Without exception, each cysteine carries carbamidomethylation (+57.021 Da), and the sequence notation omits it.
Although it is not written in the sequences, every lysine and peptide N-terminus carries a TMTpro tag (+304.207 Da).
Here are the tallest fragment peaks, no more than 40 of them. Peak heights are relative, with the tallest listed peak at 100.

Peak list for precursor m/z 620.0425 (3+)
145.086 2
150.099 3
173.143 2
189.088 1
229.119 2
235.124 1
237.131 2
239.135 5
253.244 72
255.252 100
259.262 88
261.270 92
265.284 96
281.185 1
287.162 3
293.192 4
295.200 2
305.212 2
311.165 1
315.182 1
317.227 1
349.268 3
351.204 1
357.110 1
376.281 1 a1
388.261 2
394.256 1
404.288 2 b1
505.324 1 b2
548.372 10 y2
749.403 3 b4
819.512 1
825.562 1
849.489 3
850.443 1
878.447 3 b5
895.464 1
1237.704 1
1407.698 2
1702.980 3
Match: VTDEEKPK - 90%
Formula: C64[13C]21H143N13[15N]6O25 | Precursor error: +1.5 ppm | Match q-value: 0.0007 | Precursor neutral mass: 1857.106 Da | Order not fixed by the main ion series: D3-E4, P7-K8

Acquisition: Sampled organism(s): Cricetulus griseus. Sample details: run type: fraction series; strain: CHO-K1 GS; material: cells; extract: tryptic peptides, high pH reversed-phase fraction; fraction: fraction 2. Enzyme: trypsin. MS used: timsTOF Pro.